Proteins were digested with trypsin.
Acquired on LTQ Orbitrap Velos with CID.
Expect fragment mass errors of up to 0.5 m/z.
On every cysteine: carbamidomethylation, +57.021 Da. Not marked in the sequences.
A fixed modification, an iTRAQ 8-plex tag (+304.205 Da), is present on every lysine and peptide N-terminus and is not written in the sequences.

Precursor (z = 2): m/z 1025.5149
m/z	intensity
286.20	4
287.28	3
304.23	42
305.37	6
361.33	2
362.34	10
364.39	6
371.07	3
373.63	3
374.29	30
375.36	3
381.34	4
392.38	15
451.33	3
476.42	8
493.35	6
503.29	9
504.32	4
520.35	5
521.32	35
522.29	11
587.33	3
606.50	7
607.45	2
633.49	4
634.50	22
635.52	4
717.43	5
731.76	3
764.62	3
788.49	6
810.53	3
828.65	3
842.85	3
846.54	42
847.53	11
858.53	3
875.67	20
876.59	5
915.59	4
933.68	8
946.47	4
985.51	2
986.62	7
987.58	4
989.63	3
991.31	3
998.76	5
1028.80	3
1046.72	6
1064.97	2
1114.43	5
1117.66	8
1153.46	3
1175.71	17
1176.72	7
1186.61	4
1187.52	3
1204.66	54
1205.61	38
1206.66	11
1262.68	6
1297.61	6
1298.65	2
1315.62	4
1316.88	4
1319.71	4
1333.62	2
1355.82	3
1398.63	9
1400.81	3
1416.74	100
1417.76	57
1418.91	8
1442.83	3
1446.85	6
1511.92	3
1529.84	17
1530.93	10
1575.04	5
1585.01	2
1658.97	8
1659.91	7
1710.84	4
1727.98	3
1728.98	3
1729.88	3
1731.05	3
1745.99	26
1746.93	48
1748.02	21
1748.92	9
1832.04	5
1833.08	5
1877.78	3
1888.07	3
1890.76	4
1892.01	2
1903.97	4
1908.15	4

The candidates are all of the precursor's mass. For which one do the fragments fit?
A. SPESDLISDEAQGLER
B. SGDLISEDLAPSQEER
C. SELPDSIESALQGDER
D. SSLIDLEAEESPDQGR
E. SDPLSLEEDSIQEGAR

Answer: C (SELPDSIESALQGDER). Matching b and y ions: 7 for A, 6 for B, 24 for C, 6 for D and 9 for E.

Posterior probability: 99%
Peak assignments:
* 286.20 = y2-H2O
* 304.23 = y2
* 364.39 = a1
* 392.38 = b1
* 476.42 = y4
* 493.35 = a2
* 521.32 = b2
* 522.29 = b2 isotope
* 587.33 = y5-NH3
* 606.50 = a3
* 634.50 = b3
* 635.52 = b3 isotope
* 717.43 = y6
* 788.49 = y7
* 828.65 = b5-H2O
* 846.54 = b5
* 847.53 = b5 isotope
* 858.53 = y8-NH3
* 875.67 = y8
* 876.59 = y8 isotope
* 915.59 = b6-H2O
* 933.68 = b6
* 986.62 = y9-H2O
* 1046.72 = b7
* 1117.66 = y10
* 1175.71 = b8
* 1176.72 = b8 isotope
* 1186.61 = y11-H2O
* 1187.52 = y11-H2O isotope
* 1204.66 = y11
* 1205.61 = y11 isotope
* 1262.68 = b9
* 1319.71 = y12
* 1333.62 = b10
* 1416.74 = y13
* 1417.76 = y13 isotope
* 1446.85 = b11
* 1529.84 = y14
* 1530.93 = y14 isotope
* 1575.04 = b12
* 1658.97 = y15
* 1659.91 = y15 isotope
* 1728.98 = b14-H2O
* 1746.93 = b14
* 1748.02 = b14 isotope